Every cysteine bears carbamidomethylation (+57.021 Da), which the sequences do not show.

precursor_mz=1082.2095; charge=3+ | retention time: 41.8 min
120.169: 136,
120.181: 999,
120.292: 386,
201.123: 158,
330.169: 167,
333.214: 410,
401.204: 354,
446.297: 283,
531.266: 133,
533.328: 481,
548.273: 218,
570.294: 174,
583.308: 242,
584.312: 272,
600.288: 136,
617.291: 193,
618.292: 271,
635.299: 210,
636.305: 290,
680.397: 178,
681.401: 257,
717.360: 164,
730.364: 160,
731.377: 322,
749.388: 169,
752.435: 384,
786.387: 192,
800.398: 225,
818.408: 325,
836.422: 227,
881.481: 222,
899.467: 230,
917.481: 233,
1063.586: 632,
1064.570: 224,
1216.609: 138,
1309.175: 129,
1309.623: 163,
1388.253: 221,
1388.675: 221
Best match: GLVQAGTGQ(+0.98)GSLSQAGSSPTQDRDTDVLSAALR [30%] or GLVQAGTGQGSLSQAGSSPTQDRDTDVLSAALR isolated at M+1 [10%]
The extra dalton could be deamidation or an isotope peak.
Assignments (best match):
ion	m/z
y13++	730.364
y24++	1216.609
y26++	1309.623
y28++	1388.675

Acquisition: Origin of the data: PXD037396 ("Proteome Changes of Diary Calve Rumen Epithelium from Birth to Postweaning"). Sample organism: Bos taurus. Conditions of this sample: strain: Holstein; material: rumen epithelium. The digesting enzyme was trypsin. Spectra were recorded on Q Exactive HF using HCD fragmentation.